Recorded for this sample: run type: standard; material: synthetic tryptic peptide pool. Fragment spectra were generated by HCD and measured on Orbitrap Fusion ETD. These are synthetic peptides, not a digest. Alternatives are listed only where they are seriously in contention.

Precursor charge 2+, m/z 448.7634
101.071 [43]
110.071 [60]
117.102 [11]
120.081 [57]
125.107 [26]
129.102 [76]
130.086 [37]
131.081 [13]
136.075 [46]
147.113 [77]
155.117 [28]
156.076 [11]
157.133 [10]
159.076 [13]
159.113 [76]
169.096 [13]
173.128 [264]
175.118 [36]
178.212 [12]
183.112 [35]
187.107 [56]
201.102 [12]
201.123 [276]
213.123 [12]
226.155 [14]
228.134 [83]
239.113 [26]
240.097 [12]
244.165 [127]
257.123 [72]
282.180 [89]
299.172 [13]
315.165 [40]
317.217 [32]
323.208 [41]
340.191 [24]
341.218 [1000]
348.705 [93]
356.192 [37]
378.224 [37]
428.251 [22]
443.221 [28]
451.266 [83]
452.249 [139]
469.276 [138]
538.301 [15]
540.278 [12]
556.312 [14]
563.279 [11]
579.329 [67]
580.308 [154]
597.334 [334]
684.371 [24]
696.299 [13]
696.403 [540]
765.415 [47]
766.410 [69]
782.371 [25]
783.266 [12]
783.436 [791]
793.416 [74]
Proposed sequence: LSVQQPPK
Conf.: 0.99
Molecular formula: C40H69N11O12 | Monoisotopic mass: 895.5127 Da | Precursor error: -0.5 ppm | Intensity explained: 87% | Bonds covered: 7 of 7 | Measured neutral mass: 895.512 Da | Specificity: one end was not made by the enzyme | Residues the ladder does not order: none
Peak identities:
341.218	y3
783.436	y7
696.403	y6
597.334	y5
201.123	b2
173.128	a2
580.308	y5-NH3
452.249	y4-NH3
469.276	y4
244.165	y2
348.705	y6²⁺
282.180	b3-H2O
228.134	internal VQ
451.266	y4-H2O
147.113	y1
129.102	y1-H2O
159.113	internal SV-CO
257.123	internal QQ
766.410	y7-NH3
187.107	internal SV
101.071	imm. Q
323.208	y3-H2O
315.165	internal SVQ
130.086	y1-NH3
356.192	internal VQQ
183.112	b2-H2O
443.221	internal SVQQ
340.191	y6-NH3²⁺
428.251	b4
538.301	b5-H2O
226.155	y2-H2O
556.312	b5
169.096	internal SV-H2O
299.172	y5²⁺